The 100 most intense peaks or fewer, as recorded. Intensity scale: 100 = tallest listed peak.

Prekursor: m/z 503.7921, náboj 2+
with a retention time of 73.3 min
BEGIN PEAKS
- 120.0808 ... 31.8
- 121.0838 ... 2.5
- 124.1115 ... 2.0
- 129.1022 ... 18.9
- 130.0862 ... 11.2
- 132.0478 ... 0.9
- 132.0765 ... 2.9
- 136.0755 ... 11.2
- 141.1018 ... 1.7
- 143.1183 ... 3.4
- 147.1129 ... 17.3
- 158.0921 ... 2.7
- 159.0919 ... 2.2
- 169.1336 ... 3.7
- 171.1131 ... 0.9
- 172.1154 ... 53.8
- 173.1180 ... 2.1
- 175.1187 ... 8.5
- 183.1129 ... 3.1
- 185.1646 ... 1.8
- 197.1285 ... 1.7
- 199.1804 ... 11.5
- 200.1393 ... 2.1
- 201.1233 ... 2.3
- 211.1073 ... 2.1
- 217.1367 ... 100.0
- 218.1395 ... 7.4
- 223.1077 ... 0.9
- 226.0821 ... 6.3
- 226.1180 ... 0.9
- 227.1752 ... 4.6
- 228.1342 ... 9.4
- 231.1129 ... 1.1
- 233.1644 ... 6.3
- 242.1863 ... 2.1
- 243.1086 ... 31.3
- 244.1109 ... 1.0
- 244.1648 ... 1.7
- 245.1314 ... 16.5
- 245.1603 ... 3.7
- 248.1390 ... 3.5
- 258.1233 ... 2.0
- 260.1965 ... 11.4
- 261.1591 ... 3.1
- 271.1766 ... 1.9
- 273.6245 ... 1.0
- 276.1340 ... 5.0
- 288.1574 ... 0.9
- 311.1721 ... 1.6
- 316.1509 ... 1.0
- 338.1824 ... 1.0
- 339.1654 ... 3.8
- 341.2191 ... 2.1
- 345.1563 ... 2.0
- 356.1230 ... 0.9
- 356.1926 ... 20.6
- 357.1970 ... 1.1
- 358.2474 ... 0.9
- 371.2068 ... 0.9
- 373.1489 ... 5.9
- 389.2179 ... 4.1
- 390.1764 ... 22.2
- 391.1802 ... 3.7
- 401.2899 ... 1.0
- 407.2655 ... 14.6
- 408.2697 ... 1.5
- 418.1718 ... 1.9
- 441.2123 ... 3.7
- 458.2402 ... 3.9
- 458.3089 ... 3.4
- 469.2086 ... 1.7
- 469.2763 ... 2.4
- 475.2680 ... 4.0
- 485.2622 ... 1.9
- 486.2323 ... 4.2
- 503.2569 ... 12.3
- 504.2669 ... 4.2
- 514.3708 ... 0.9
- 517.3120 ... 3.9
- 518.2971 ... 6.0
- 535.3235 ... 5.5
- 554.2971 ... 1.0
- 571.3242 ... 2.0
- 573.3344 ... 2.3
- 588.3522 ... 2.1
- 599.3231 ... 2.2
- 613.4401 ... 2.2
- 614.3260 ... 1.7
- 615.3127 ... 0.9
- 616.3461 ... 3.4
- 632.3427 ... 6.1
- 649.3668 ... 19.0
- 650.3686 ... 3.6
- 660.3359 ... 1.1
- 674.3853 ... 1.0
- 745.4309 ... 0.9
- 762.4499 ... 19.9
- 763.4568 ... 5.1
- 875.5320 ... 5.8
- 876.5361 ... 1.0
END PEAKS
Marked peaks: 120.08 [imm F], 121.08 [imm F 13C], 129.10 [y1-H2O], 130.09 [y1-NH3], 147.11 [y1], 199.18 [internal LI-CO], 200.14 [internal IN-CO], 217.14 [a2], 218.14 [a2 13C], 227.18 [internal LI], 228.13 [internal IN], 233.16 [internal FL-CO], 242.19 [y2-H2O], 243.11 [internal NQ], 244.11 [internal NQ 13C], 245.13 [b2], 248.14 [internal QF-CO], 260.20 [y2], 261.16 [internal FL], 276.13 [internal QF], 341.22 [internal LIN], 356.19 [internal INQ], 357.20 [internal INQ 13C], 389.22 [internal QFL], 390.18 [internal NQF], 391.18 [internal NQF 13C], 407.27 [y3], 408.27 [y3 13C], 469.28 [internal LINQ], 503.26 [internal INQF], 517.31 [y4-H2O], 518.30 [y4-NH3], 535.32 [y4], 632.34 [y5-NH3], 649.37 [y5], 650.37 [y5 13C], 745.43 [y6-NH3], 762.45 [y6], 763.46 [y6 13C], 875.53 [y7], 876.54 [y7 13C]
Interpretation: MLINQFLK
Confidence in the match: near certain, 99%
Theoretical neutral mass: 1005.5681 Da | Explained intensity: 70% | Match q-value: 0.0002 | Protein: Magnesium transporter MgtE (mgtE, Q73J58) | Protein positions: 120-127 | Organism: Treponema denticola

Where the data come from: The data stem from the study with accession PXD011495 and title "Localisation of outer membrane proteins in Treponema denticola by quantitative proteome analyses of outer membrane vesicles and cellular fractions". Sample organism: Treponema denticola ATCC 35405. SDS-PAGE for 6 min, in-gel trypsin digestion, Orbitrap (Q Exactive) LC-MS/MS, label-free quantification with MaxQuant. Sample details: strain: ATCC 35405. Proteolytic enzyme: trypsin. Instrument = Q Exactive.